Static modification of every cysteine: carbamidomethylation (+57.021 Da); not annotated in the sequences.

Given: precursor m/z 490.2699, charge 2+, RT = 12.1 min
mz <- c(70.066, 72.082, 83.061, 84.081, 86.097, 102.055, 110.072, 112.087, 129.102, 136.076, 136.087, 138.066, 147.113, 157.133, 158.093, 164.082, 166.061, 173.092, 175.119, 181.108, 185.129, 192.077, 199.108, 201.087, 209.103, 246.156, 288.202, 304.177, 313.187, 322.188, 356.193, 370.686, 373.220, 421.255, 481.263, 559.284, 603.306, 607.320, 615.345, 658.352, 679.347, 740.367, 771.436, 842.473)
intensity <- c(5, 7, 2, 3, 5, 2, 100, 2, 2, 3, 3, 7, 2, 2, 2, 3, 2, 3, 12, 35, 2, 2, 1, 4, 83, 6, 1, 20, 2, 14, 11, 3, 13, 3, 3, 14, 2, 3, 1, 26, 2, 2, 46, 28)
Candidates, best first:
1. HAIVGEPTR: 0.99
Mods: none; Chemical formula: C42H70N14O13; Precursor mass error: +0.6 ppm; Intensity explained: 89%; Precursor neutral mass: 978.525 Da; Residues whose order the peaks leave open: G5-E6, P7-T8
Identified fragments: y(1) at 175.119, y(3) at 373.220, y(5) at 559.284, y(6) at 658.352, y(7) at 771.436, y(8) at 842.473, b(2) at 209.103, b(3) at 322.188, b(4) at 421.255, b(6) at 607.320, y(1)-NH3 at 158.093, y(3)-NH3 at 356.193, b(3)-H2O at 304.177, a(2) at 181.108, precursor-H2O 2+ at 481.263, int(AI-CO) at 157.133, int(AI) at 185.129, int(PT) at 199.108, imm P at 70.066, imm V at 72.082, imm L/I at 86.097, imm E at 102.055, imm H at 110.072, imm R-NH3 at 112.087

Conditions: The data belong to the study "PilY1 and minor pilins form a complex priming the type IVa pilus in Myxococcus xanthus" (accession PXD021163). Sample from Myxococcus xanthus DK 1622. The sample: strain: DK1622 derivative. enzyme=trypsin. The peptides were measured on Q Exactive.